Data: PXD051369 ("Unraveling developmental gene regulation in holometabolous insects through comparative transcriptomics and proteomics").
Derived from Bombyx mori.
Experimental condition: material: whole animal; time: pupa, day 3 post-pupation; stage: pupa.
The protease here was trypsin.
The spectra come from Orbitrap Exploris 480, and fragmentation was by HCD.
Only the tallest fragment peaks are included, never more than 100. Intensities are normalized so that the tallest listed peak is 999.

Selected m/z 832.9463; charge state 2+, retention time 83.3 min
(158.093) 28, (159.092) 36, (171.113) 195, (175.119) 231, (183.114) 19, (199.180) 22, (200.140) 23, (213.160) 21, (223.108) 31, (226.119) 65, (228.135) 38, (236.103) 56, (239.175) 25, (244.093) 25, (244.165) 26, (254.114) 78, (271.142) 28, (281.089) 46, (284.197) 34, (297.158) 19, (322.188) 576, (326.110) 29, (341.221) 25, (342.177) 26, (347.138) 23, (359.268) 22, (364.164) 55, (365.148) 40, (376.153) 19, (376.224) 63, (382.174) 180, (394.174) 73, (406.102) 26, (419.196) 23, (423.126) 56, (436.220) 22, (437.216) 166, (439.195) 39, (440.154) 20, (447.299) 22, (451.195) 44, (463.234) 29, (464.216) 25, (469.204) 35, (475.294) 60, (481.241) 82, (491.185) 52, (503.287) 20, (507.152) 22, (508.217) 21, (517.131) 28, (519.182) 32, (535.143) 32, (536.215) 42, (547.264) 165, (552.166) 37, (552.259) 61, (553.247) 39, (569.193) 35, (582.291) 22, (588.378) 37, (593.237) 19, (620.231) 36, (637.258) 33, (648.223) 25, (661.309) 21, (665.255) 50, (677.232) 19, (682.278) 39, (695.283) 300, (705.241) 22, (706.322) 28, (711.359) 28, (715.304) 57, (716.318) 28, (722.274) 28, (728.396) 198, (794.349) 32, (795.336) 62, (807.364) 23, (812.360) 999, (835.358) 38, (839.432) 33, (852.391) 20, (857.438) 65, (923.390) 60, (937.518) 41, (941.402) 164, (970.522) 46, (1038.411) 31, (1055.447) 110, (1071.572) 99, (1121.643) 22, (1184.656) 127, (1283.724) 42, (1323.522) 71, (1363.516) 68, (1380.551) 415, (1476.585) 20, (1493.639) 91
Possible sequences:
* [Acetyl]-PNQVLTIEPQNELK: 99%
Modifications: acetylation on the N-terminus | Matched intensity: 18% | Cleavages seen: 8 of 13 | Observed mass: 1663.878 Da
Labelled peaks: 728.396 (y6), 382.174 (b3), 1184.656 (y10), 1071.572 (y9), 481.241 (b4), 254.114 (b2), 226.119 (a2), 857.438 (y7), 236.103 (b2-H2O), 364.164 (b3-H2O), 970.522 (y8), 1283.724 (y11), 365.148 (b3-NH3), 839.432 (y7-H2O), 463.234 (b4-H2O), 464.216 (b4-NH3), 503.287 (y4)